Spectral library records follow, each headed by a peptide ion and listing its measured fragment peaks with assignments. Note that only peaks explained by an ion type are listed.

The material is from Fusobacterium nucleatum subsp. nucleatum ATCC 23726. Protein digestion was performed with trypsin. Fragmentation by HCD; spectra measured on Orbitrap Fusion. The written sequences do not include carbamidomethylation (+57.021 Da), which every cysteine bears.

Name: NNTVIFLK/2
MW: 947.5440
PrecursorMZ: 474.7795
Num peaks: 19
120.081 62 imm(F)
129.102 62 y1-H2O
130.086 50 y1-NH3
147.113 100 y1
212.067 43 b2-NH3
229.093 31 b2
242.187 11 y2-H2O
260.197 82 y2
296.197 9 TVI-H2O internal
297.156 10 NTV-H2O internal
312.131 18 b3-H2O
313.115 10 b3-NH3
314.208 27 TVI internal
315.167 10 NTV internal
360.229 20 VIF internal
407.266 92 y3
520.350 84 y4
619.419 33 y5
720.466 19 y6
Reliability: 0.99

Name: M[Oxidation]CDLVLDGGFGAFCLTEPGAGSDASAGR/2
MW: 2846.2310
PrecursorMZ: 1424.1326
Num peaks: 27
158.093 6 y1-NH3
175.119 18 y1
201.124 5 DL-CO internal
229.119 9 DL internal
232.140 5 y2
308.074 33 b2
328.188 6 DLV internal
359.102 8 b3-CH4SO
377.147 6 DGGF internal
389.150 6 CDL internal
423.101 58 b3
461.247 32 y5
472.186 6 b4-CH4SO
508.189 13 a4
536.185 44 b4
607.262 11 a5
635.255 17 b5
663.306 5 y7
848.388 6 y10
928.417 8 y11-NH3
945.439 100 y11
1074.483 11 y12
1175.531 15 y13
1288.609 7 y14
1595.712 5 y16
1723.773 5 y18
1724.781 7 y18 iso1
Reliability: 0.90

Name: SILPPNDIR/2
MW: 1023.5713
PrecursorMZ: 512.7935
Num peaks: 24
158.093 3 y1-NH3
173.129 100 a2
175.119 18 y1
183.113 2 b2-H2O
183.149 10 LP-CO internal
201.124 63 b2
211.145 6 LP internal
271.177 4 y2-NH3
288.204 100 y2
296.198 3 b3-H2O
307.667 12 y5^2+
327.131 7 PND internal
356.194 37 y6^2+
403.231 11 y3
424.184 17 PPND internal
500.247 3 y4-NH3
517.274 6 y4
537.268 3 PPNDI internal
597.301 5 y5-NH3
614.327 51 y5
694.354 11 y6-NH3
711.381 74 y6
807.439 3 y7-NH3
824.464 13 y7
Reliability: 0.99

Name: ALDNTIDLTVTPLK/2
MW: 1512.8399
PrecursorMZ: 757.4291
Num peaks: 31
129.102 24 y1-H2O
130.086 13 y1-NH3
147.113 35 y1
157.134 82 a2
183.150 14 PL-CO internal
185.129 34 b2
187.145 26 TI-CO internal
197.129 24 TI-H2O internal
201.124 10 TV internal
211.145 10 PL internal
215.140 17 TI internal
216.098 11 NT internal
229.119 14 LD internal
230.078 14 DN internal
260.198 17 y2
300.156 17 b3
312.156 13 TID-H2O internal
313.115 21 DNT-H2O internal
330.167 11 TID internal
331.126 16 DNT internal
357.251 100 y3
458.299 51 y4
497.238 12 b5-H2O
515.248 10 b5
557.368 10 y5
658.414 22 y6
771.501 24 y7
886.526 57 y8
999.613 33 y9
1100.661 14 y10
1329.732 12 y12
Reliability: 0.99